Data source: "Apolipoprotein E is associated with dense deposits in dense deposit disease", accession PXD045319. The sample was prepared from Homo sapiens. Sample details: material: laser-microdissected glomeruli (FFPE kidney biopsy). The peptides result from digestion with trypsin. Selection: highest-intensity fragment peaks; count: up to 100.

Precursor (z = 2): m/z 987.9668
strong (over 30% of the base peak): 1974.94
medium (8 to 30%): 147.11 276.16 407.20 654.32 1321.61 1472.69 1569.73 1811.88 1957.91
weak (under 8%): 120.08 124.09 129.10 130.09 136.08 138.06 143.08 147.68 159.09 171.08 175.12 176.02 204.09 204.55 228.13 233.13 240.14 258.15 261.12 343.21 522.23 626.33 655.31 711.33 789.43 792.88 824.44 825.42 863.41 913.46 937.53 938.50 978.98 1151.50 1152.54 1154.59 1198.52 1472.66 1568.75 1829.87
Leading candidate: YPIE[Methyl]HGIITNWDDMEK
Certainty: tentative
Observed mass: 1973.919 Da
Assignments: 129.10: y1-H2O, 130.09: y1-NH3, 136.08: imm. Y, 147.11: y1, 159.09: imm. W, 233.13: a2, 258.15: y2-H2O, 261.12: b2, 276.16: y2, 407.20: y3, 522.23: y4, 626.33: a5, 654.32: b5, 711.33: b6, 824.44: b7, 937.53: b8, 978.98: precursor-H2O++, 1151.50: y9, 1321.61: y11, 1568.75: b13, 1811.88: y15, 1974.94: precursor